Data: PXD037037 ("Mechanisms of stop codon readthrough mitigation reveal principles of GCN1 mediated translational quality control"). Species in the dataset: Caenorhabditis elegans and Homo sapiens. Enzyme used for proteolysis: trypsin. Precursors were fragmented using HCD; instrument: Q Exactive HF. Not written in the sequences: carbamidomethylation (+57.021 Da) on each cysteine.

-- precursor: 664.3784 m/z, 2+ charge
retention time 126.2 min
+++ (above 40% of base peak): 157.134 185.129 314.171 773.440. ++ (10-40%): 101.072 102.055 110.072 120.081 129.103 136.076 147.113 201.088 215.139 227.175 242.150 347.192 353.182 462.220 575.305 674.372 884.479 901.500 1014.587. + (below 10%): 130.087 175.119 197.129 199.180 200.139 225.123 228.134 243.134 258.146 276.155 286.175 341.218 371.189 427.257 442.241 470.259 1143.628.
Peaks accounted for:
- 147.113: y1 +K
- 276.155: y2 +E
- 347.192: y3 +A
- 462.220: y4 +D
- 575.305: y5 +L
- 674.372: y6 +V
- 773.440: y7 +V
- 901.500: y8 +Q
- 1014.587: y9 +L
- 1143.628: y10 +E
- 185.129: b2 +LA
- 314.171: b3 +E
- 427.257: b4 +L
- 129.103: y1-H2O
- 130.087: y1-NH3
- 258.146: y2-H2O
- 884.479: y8-NH3
- 157.134: a2
- 286.175: a3
- 200.139: internal QV-CO
- 201.088: internal AE
- 215.139: internal EL-CO
- 225.123: internal EL-H2O
- 228.134: internal QV
- 242.150: internal LQ
- 243.134: internal EL
- 341.218: internal LQV
- 470.259: internal ELQV
- 101.072: imm Q
- 102.055: imm E
Peptide call: LAELQVVLDAEK (firm, 99%)
Modifications: none | Matched intensity: 86% | Backbone bonds with an ion: 10 of 11 | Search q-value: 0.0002 | Neutral mass: 1326.742 Da